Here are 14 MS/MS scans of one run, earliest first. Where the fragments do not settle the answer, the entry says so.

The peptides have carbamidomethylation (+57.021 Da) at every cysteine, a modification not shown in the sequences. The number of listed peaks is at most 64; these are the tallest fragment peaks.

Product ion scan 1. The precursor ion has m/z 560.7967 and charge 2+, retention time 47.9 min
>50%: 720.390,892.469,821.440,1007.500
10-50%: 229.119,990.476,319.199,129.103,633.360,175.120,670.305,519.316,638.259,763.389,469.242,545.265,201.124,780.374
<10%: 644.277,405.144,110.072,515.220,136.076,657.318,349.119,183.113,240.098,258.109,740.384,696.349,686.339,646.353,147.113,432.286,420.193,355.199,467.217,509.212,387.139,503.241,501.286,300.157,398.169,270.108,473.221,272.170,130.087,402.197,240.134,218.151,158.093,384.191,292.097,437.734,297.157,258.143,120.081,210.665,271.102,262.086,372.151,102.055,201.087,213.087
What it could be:
1. LDATSNSITAK (prob. 0.99)
Calculated mass: 1119.5772 Da; Error: +1.5 ppm; Matched intensity: 64%; Order not fixed by the main ion series: none
Peaks accounted for: 129.10 (y1-H2O) | 130.09 (y1-NH3) | 147.11 (y1) | 201.12 (a2) | 218.15 (y2) | 229.12 (b2) | 300.16 (b3) | 319.20 (y3) | 402.20 (int(SNSI)) | 432.29 (y4) | 437.73 (y9-H2O²⁺) | 519.32 (y5) | 633.36 (y6) | 720.39 (y7) | 821.44 (y8) | 892.47 (y9) | 990.48 (y10-NH3) | 1007.50 (y10)

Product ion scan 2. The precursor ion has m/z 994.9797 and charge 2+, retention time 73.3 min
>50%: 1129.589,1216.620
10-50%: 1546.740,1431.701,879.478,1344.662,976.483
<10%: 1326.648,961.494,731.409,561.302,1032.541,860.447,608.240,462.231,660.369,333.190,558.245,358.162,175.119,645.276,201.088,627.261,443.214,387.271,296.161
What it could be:
1. EALEDSQSPATEAVVEASR (prob. 0.99)
Calculated mass: 1987.9334 Da; Error: +5.7 ppm; Matched intensity: 88%; Order not fixed by the main ion series: E1-A2, L3-E4, A17-S18
Peaks accounted for: 175.12 (y1) | 201.09 (b2) | 296.16 (b3-H2O) | 333.19 (y3) | 358.16 (int(LED)) | 443.21 (b4) | 462.23 (y4) | 558.25 (b5) | 561.30 (y5) | 627.26 (b6-H2O) | 645.28 (b6) | 660.37 (y6) | 731.41 (y7) | 860.45 (y8) | 961.49 (y9) | 1032.54 (y10) | 1129.59 (y11) | 1216.62 (y12) | 1326.65 (y13-H2O) | 1344.66 (y13) | 1431.70 (y14) | 1546.74 (y15)

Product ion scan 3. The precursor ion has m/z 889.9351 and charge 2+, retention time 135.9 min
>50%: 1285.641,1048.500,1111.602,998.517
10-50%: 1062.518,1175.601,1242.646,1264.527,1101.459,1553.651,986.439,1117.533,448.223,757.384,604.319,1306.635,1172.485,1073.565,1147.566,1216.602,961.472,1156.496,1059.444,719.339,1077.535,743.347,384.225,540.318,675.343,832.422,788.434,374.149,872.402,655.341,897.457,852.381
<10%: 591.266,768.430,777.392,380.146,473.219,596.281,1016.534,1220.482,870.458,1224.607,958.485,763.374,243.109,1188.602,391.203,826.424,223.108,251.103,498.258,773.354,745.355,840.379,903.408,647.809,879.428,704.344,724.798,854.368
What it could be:
1. VMNQMLTEIDGVGPM[Oxidation]K (prob. 0.90)
Calculated mass: 1777.8413 Da; Error: +8.1 ppm; Matched intensity: 35%; Order not fixed by the main ion series: V1-Q4, G11-V12, P14-K16
Peaks accounted for: 384.23 (y4-CH4SO) | 391.20 (y3) | 448.22 (y4) | 473.22 (b4) | 540.32 (y6-CH4SO) | 604.32 (y6) | 655.34 (y7-CH4SO) | 719.34 (y7) | 768.43 (y8-CH4SO) | 832.42 (y8) | 961.47 (y9) | 998.52 (y10-CH4SO) | 1062.52 (y10) | 1111.60 (y11-CH4SO) | 1175.60 (y11) | 1242.65 (y12-CH4SO) | 1306.64 (y12)

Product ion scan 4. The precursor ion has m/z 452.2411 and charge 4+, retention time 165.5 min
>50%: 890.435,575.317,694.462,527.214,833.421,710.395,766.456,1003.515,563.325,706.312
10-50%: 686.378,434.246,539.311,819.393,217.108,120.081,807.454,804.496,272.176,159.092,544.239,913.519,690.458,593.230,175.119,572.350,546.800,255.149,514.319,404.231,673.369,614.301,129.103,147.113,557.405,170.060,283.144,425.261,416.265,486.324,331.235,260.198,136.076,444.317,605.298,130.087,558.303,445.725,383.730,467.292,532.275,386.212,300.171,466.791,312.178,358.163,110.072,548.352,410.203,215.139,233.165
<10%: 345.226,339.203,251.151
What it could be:
1. WLEDLGCTHHLLALK (prob. 0.99)
Calculated mass: 1804.9294 Da; Error: +3.2 ppm; Matched intensity: 26%; Order not fixed by the main ion series: W1-L2, E3-D4
Peaks accounted for: 110.07 (immonium H) | 129.10 (y1-H2O) | 130.09 (y1-NH3) | 147.11 (y1) | 159.09 (immonium W) | 260.20 (y2) | 272.18 (a2) | 300.17 (b2) | 331.24 (y3) | 358.16 (int(LED)) | 416.27 (y7²⁺) | 444.32 (y4) | 466.79 (y8²⁺) | 467.29 (y8²⁺ 13C) | 544.24 (b4) | 546.80 (y9²⁺) | 557.41 (y5) | 575.32 (y10²⁺) | 694.46 (y6)

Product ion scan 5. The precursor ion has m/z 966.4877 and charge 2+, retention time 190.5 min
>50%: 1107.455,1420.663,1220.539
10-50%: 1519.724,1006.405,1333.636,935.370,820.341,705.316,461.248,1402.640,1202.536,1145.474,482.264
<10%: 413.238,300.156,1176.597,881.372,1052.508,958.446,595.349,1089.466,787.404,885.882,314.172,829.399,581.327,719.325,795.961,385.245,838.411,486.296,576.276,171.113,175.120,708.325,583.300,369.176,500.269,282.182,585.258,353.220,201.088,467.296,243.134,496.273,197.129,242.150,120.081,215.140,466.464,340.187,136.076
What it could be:
1. VAEIVSLLTADDEDGSAAR (prob. 0.99)
Calculated mass: 1930.9484 Da; Error: +6.5 ppm; Matched intensity: 85%; Order not fixed by the main ion series: V1-A2, G15-A18
Peaks accounted for: 171.11 (b2) | 175.12 (y1) | 197.13 (int(LT-H2O)) | 201.09 (int(AE)) | 215.14 (int(LT)) | 243.13 (int(EI)) | 300.16 (b3) | 314.17 (int(AEI)) | 385.25 (a4) | 413.24 (b4) | 461.25 (y5) | 576.28 (y6) | 581.33 (b6-H2O) | 705.32 (y7) | 820.34 (y8) | 935.37 (y9) | 1006.41 (y10) | 1107.46 (y11) | 1202.54 (y12-H2O) | 1220.54 (y12) | 1333.64 (y13) | 1402.64 (y14-H2O) | 1420.66 (y14) | 1519.72 (y15)

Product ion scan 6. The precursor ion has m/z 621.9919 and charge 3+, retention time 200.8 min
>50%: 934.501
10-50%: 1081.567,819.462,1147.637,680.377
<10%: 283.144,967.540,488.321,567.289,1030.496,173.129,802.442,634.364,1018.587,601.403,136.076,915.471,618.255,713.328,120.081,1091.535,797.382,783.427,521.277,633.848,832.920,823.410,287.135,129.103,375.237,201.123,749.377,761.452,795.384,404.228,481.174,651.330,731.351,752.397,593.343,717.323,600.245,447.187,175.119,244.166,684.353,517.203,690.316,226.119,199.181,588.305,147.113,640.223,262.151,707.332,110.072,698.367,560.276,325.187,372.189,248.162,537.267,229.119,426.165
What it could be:
1. TVDTYHTIIADLCLTK (prob. 0.90)
Calculated mass: 1862.9448 Da; Error: +4.9 ppm; Matched intensity: 16%; Order not fixed by the main ion series: D3-H6, T7-A10, C13-L14
Peaks accounted for: 110.07 (immonium H) | 129.10 (y1-H2O) | 136.08 (immonium Y) | 147.11 (y1) | 173.13 (a2) | 201.12 (b2) | 248.16 (y2) | 521.28 (y4) | 588.31 (y15³⁺) | 633.85 (y11-H2O²⁺) | 634.36 (y5) | 717.32 (b6) | 749.38 (y6) | 823.41 (y14-H2O²⁺) | 1147.64 (y10)

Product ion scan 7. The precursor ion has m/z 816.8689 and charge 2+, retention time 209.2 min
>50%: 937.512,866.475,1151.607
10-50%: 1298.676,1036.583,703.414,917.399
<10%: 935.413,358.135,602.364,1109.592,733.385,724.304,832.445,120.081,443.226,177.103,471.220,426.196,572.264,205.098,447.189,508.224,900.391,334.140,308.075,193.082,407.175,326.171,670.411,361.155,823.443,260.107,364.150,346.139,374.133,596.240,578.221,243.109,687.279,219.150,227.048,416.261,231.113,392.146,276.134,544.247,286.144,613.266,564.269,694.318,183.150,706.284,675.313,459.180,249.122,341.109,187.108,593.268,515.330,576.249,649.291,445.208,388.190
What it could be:
1. GGQDITDFTMQFVSS (prob. 0.90)
Calculated mass: 1631.7137 Da; Error: +5.8 ppm; Matched intensity: 11%; Order not fixed by the main ion series: G1-Q3, D7-T9, M10-V13
Peaks accounted for: 120.08 (immonium F) | 193.08 (y2) | 243.11 (b3) | 341.11 (b4-NH3) | 358.14 (b4) | 443.23 (a5) | 471.22 (b5) | 572.26 (b6) | 917.40 (b9-H2O) | 935.41 (b9)
Further peaks fit a co-eluting peptide: GFEFDVAYTSVLQR, 2+, precursor 816.41. Ions: 205.10 (b2) | 334.14 (b3) | 416.26 (y3) | 515.33 (y4) | 596.24 (b5) | 602.36 (y5) | 703.41 (y6) | 866.48 (y7) | 937.51 (y8) | 1036.58 (y9) | 1151.61 (y10) | 1298.68 (y11)

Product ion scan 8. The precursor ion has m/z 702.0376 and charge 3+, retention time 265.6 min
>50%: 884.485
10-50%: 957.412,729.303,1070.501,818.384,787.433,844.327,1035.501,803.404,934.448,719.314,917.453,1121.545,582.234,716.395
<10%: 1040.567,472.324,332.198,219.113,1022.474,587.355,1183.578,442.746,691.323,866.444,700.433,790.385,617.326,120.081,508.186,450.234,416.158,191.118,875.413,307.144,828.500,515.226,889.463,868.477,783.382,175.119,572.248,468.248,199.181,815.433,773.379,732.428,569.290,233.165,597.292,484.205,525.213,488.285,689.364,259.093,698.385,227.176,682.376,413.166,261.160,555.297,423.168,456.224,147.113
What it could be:
1. YDHVGFVVFGVPAEDALLR (prob. 0.99)
Calculated mass: 2103.0789 Da; Error: +5.7 ppm; Matched intensity: 49%; Order not fixed by the main ion series: Y1-H3, A16-L18
Peaks accounted for: 120.08 (immonium F) | 175.12 (y1) | 199.18 (int(LL-CO)) | 227.18 (int(LL)) | 413.17 (int(PAED)) | 416.16 (b3) | 442.75 (y8²⁺) | 472.32 (y4) | 484.21 (int(PAEDA)) | 515.23 (b4) | 572.25 (b5) | 587.36 (y5) | 597.29 (int(PAEDAL)) | 691.32 (a6) | 698.39 (y6-H2O) | 716.40 (y6) | 719.31 (b6) | 787.43 (y7) | 790.39 (a7) | 818.38 (b7) | 884.49 (y8) | 889.46 (a8) | 917.45 (b8) | 1040.57 (y10) | 1121.55 (b10)

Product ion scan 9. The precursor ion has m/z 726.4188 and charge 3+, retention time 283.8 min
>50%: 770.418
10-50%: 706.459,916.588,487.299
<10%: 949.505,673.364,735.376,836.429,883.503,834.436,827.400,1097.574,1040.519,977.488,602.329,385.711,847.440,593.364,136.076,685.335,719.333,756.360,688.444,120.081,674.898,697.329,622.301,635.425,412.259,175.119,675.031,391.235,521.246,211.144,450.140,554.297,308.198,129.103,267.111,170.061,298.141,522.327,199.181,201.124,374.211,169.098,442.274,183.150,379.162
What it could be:
1. APPLTILPIYSQLPADLQAR (prob. 0.99)
Calculated mass: 2176.2256 Da; Error: +4.1 ppm; Matched intensity: 60%; Order not fixed by the main ion series: A1-P2, P3-I6, L7-I9, Y10-Q12, Q18-A19
Peaks accounted for: 136.08 (immonium Y) | 169.10 (b2) | 175.12 (y1) | 183.15 (int(PL-CO)) | 211.14 (int(PL)) | 308.20 (int(PPL)) | 374.21 (y3) | 379.16 (int(YSQ)) | 385.71 (y7²⁺) | 487.30 (y4) | 522.33 (int(PPLTI)) | 593.36 (b6) | 602.33 (y5) | 673.36 (y6) | 688.44 (b7-H2O) | 770.42 (y7) | 883.50 (y8) | 916.59 (b9)

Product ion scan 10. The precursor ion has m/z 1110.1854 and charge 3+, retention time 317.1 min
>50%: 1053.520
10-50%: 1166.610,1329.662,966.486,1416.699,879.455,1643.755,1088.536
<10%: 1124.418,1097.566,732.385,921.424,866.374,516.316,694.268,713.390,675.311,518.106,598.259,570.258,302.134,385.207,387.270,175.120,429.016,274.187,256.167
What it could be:
1. TAEAGSAEYDEALVTLGSM[Oxidation]SYISSFTDEIVR (prob. 0.90)
Calculated mass: 3327.5340 Da; Error: +0.1 ppm; Matched intensity: 76%; Order not fixed by the main ion series: T1-E3, A4-M19, T26-D27
Peaks accounted for: 175.12 (y1) | 274.19 (y2) | 302.13 (b3) | 387.27 (y3) | 516.32 (y4) | 570.26 (b7-H2O) | 732.39 (y6) | 879.46 (y7) | 966.49 (y8) | 1053.52 (y9) | 1166.61 (y10) | 1329.66 (y11) | 1416.70 (y12)

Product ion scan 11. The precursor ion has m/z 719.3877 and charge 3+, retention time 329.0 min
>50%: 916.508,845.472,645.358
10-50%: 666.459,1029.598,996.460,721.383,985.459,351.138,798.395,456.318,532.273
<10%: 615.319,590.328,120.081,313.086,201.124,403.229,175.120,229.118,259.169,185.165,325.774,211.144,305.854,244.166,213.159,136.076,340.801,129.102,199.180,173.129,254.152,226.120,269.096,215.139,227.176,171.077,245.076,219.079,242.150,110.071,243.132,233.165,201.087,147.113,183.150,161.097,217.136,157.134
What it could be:
1. LVGADAAAEESLLASLLEVER (prob. 0.90)
Calculated mass: 2155.1372 Da; Error: +1.9 ppm; Matched intensity: 68%; Order not fixed by the main ion series: L1-V2, G3-E9, E10-L12, S15-L16, V19-E20
Peaks accounted for: 173.13 (int(SL-CO)) | 175.12 (y1) | 185.17 (a2) | 199.18 (int(LL-CO)) | 201.09 (int(AE)) | 201.12 (int(SL)) | 213.16 (b2) | 215.14 (int(LE-CO)) | 227.18 (int(LL)) | 229.12 (int(EV)) | 243.13 (int(LE)) | 403.23 (y3) | 532.27 (y4) | 645.36 (y5) | 798.40 (b9) | 845.47 (y7) | 916.51 (y8) | 996.46 (b11-H2O) | 1029.60 (y9)

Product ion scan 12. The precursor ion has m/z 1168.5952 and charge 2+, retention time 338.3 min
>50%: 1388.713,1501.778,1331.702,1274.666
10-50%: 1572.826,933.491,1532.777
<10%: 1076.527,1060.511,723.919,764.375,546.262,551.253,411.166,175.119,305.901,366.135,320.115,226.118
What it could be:
1. EFTSVAEALGGPLMPVVAMNFR (prob. 0.90)
Calculated mass: 2335.1705 Da; Error: +2.3 ppm; Matched intensity: 86%; Order not fixed by the main ion series: E1-E7, P12-M14, P15-F21
Peaks accounted for: 175.12 (y1) | 546.26 (b5-H2O) | 933.49 (y8) | 1274.67 (y11) | 1331.70 (y12) | 1388.71 (y13) | 1501.78 (y14) | 1572.83 (y15)

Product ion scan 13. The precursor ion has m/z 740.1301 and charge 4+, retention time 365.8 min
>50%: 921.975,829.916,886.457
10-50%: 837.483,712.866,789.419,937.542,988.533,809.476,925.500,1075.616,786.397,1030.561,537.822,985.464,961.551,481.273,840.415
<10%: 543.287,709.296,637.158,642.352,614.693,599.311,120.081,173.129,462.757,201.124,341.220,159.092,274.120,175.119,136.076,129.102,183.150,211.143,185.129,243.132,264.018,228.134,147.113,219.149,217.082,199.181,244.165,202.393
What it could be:
1. TVASWGVDWIALSFVQSADDVHELRR (prob. 0.90)
Calculated mass: 2956.4832 Da; Error: +2.7 ppm; Matched intensity: 54%; Order not fixed by the main ion series: T1-V2, A3-I10, V15-D19, V21-R25
Peaks accounted for: 120.08 (immonium F) | 159.09 (immonium W) | 173.13 (a2) | 175.12 (y1) | 185.13 (int(IA)) | 201.12 (b2) | 228.13 (int(VQ)) | 243.13 (int(EL)) | 244.17 (a3) | 274.12 (int(SW)) | 462.76 (y7²⁺) | 712.87 (y12²⁺) | 786.40 (y13²⁺) | 809.48 (y6) | 829.92 (y14²⁺) | 886.46 (y15²⁺) | 921.98 (y16²⁺)

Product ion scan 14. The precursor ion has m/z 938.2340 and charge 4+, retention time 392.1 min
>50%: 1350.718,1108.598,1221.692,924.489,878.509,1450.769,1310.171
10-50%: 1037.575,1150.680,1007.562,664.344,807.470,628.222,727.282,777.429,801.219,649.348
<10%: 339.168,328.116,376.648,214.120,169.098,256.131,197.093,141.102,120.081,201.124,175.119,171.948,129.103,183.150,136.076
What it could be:
1. VNPASTVFGFLGGPHGVFSHEYVELTEAIIDKYR (prob. 0.60)
Peaks accounted for: 120.08 (immonium F) | 136.08 (immonium Y) | 141.10 (int(PA-CO)) | 169.10 (int(PA)) | 175.12 (y1) | 197.09 (b2-NH3) | 201.12 (int(TV)) | 214.12 (b2) | 256.13 (int(PAS)) | 807.47 (y6) | 878.51 (y7) | 1007.56 (y8) | 1108.60 (y9) | 1221.69 (y10) | 1350.72 (y11)

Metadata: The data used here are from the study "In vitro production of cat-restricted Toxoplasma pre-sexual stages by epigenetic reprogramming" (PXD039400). The study covers Homo sapiens and Toxoplasma gondii RH. Sample conditions: strain: RH AP2XII-1 mAID / AP2XI-2 mAID; material: infected human foreskin fibroblast cells; genotype: AP2XII-1 and AP2XI-2 conditional double knockdown (auxin-inducible degron); treatment: indole-3-acetic acid (AP2 depletion); time: 48 h; medium: DMEM with 10% fetal bovine serum. Proteins were proteolysed with trypsin. The peptides were measured on Q Exactive HF.